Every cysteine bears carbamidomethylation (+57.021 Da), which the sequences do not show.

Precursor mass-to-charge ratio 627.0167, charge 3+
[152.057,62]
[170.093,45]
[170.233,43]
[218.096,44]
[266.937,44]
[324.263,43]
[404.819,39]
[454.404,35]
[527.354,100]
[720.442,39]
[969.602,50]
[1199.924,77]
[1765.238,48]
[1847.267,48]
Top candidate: NMVDSHIITDILPIVAK [60%]
Observed mass: 1878.028 Da
Assigned peaks: 527.354 = y5 | 969.602 = y9 | 218.096 = a2

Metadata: The material is from Caenorhabditis elegans. Proteins were cut into peptides with trypsin. For these measurements the instrument was Q Exactive. Fragment peaks have been charge-reduced to 1+ wherever their charge could be determined.